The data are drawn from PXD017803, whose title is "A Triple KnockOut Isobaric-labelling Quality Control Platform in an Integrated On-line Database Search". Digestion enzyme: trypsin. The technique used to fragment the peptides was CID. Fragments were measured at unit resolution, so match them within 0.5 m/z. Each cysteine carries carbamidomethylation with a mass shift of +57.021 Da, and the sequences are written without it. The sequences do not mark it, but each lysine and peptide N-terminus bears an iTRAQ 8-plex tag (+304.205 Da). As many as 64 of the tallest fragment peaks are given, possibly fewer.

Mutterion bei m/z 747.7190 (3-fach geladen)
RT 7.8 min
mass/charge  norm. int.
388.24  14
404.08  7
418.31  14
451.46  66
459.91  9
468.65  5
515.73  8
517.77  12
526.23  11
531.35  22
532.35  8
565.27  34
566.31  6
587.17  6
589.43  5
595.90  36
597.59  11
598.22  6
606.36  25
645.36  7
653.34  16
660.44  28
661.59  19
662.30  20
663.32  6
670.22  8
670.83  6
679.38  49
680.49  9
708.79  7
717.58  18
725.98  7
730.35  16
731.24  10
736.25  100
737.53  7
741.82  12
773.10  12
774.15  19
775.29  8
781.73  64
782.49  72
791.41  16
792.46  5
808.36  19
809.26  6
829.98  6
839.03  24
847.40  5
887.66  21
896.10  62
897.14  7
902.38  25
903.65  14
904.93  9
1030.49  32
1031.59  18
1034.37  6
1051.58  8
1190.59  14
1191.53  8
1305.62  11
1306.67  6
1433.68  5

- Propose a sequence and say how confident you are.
  LIENQQCDQENNK
Probability: 99%

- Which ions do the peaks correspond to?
  b1 418.31, y1 451.46, y5^2 468.65, b6^2 515.73, y6^2 526.23, b2 531.35, b2 M+1 532.35, y2 565.27, y2 M+1 566.31, b7^2 595.90, y7^2 606.36, b8^2 653.34, b3 660.44, y3-NH3 662.30, y3-NH3 M+1 663.32, y8^2 670.22, y3 679.38, y3 M+1 680.49, b9^2 717.58, parent-H2O^3 741.82, b10^2 781.73, y10^2 or y4-NH3 791.41, y4 808.36, y4 M+1 809.26, b11-H2O^2 829.98, b11^2 839.03, b12^2 896.10, b5 902.38, b6 1030.49, b6 M+1 1031.59, y6-NH3 1034.37, y6 1051.58, b7 1190.59, b7 M+1 1191.53, b8 1305.62, b8 M+1 1306.67, b9 1433.68

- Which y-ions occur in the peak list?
  y1, y2, y3, y4, y5, y6, y7 and y8.

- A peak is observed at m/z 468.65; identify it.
  mz=468.65; ion=y5^2; description=the last 5 residues (QENNK), charge 2+

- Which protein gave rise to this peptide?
  Peptidyl-prolyl cis-trans isomerase CPR6 (CPR6, P53691), residues 150 to 162.

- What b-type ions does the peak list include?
  b1, b2, b3, b5, b6, b7, b8, b9, b10, b11 and b12.